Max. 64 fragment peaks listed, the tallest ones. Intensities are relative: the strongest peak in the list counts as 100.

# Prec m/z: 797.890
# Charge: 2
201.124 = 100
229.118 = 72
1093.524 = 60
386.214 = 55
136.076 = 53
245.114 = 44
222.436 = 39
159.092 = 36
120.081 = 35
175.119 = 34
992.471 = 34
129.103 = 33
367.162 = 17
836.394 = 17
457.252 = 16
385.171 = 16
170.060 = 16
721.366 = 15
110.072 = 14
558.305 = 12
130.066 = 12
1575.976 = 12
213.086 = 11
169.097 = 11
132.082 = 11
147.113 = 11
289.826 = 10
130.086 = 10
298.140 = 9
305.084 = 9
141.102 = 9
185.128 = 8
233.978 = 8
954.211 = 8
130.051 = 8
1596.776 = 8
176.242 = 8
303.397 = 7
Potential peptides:
1. DLSSVTGVDYTAPGGR, very high
Share of listed intensity explained: 58%; Bond coverage: 9 of 15; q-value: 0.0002; Source protein: AAA+ ATPase domain-containing protein (SMACR_09086, A0A8S8ZFV6); Taxon: Sordaria macrospora; Observed mass: 1593.765 Da; Order not shown by the fragments: D1-L2, S3-V5, G7-V8, P13-G15
Matched peaks: 136.076 imm(Y), 141.102 internal-AP-CO, 169.097 internal-AP, 175.119 y1, 201.124 a2, 229.118 b2, 298.140 b3-H2O, 385.171 b4-H2O, 386.214 y4, 457.252 y5, 558.305 y6, 721.366 y7, 836.394 y8, 992.471 y10, 1093.524 y11

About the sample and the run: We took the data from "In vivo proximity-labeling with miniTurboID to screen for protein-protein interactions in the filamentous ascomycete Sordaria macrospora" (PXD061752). Species sampled: Sordaria macrospora. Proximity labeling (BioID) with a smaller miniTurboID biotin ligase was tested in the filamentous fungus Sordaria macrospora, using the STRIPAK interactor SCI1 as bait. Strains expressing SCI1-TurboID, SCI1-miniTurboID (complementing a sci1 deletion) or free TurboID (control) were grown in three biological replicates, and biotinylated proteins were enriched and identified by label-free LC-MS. Experimental condition: material: mycelium, biotin affinity-enriched proteins; medium: Biomalt maize medium. Digestion protease: trypsin. Instrument: Q Exactive HF. Fragment peaks have been charge-reduced to 1+ wherever their charge could be determined.